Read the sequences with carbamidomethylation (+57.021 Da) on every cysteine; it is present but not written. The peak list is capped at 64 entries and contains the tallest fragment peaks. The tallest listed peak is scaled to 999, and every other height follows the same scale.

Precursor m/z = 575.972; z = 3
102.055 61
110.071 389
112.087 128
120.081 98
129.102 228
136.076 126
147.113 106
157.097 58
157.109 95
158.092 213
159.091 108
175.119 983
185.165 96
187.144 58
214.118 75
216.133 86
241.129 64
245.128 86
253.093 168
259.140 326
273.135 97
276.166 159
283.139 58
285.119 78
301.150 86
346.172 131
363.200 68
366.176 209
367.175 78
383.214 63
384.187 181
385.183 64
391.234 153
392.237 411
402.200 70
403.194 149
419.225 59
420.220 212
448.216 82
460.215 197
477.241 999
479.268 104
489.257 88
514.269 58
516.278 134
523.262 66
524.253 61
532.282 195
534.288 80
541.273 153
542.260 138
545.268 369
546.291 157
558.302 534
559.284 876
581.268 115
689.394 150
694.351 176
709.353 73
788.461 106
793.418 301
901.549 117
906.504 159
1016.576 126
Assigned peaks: 110.071 [imm(H)], 112.087 [imm(R-NH3)], 129.102 [int. VG-CO], 157.097 [int. VG], 157.109 [y1-H2O], 158.092 [y1-NH3], 175.119 [y1], 214.118 [int. VGG], 216.133 [a2], 253.093 [int. HD], 259.140 [y2-NH3], 276.166 [y2], 301.150 [int. VGGS], 346.172 [y3-NH3], 363.200 [y3], 366.176 [int. IHD], 403.194 [y4-NH3], 420.220 [y4], 460.215 [y5-NH3], 477.241 [y5], 558.302 [y6-H2O], 559.284 [y6-NH3], 689.394 [y7], 788.461 [y8], 901.549 [y9], 1016.576 [y10]
Likeliest peptide: DKSQIHDIVLVGGSTR picked at isotope +1
Match probability: 0.55
Runners-up: DKSQ[Deamidated]IHDIVLVGGSTR - 0.35
Deamidation and a 13C precursor both add about 1 Da.
Species: Homo sapiens

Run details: Sampled organism(s): Homo sapiens. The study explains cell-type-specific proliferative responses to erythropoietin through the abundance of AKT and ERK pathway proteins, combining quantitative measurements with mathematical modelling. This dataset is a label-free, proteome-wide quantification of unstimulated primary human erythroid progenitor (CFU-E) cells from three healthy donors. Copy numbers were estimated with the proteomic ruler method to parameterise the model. Experimental condition: strain: primary erythroid progenitor (CFU-E) cells; material: whole cell lysate; clinical group: healthy donor; treatment: unstimulated, growth factor deprived; method: label-free LC-MS/MS, Q Exactive. The experiment used HCD for fragmentation.